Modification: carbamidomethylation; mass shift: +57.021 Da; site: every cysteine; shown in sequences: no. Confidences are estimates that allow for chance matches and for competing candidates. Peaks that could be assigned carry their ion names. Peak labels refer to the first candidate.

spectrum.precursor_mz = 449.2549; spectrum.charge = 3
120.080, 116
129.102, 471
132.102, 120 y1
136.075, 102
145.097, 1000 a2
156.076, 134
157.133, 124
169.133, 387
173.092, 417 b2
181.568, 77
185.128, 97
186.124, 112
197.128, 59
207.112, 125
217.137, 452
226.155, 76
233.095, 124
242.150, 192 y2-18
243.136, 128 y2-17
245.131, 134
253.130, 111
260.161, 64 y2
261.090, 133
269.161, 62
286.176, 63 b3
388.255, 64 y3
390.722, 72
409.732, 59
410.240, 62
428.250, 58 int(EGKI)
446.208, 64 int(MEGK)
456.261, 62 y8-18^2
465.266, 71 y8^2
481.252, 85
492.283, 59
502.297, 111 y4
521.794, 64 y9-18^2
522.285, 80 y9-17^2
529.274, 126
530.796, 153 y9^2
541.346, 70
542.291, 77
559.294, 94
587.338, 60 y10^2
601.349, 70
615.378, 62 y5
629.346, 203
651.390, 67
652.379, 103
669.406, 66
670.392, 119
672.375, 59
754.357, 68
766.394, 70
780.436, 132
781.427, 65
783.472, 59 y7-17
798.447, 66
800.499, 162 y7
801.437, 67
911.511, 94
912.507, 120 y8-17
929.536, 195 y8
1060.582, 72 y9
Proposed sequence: TALMEGKINKQL (confidence 99%)
Modifications: none
Intensity explained: 42%
Cleavages seen: 9 of 11
Protein match: Nucleolar protein 58 (NOP58, Q9Y2X3)
Protein's organism: Homo sapiens
Precursor neutral mass: 1344.743 Da
Residues whose order the peaks leave open: T1-A2, G6-K7

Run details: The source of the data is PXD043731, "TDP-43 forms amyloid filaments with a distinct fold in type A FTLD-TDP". Organism(s): Homo sapiens. The proteins were cleaved with chymotrypsin. The measurements used Orbitrap Eclipse as the mass spectrometer and HCD for fragmentation.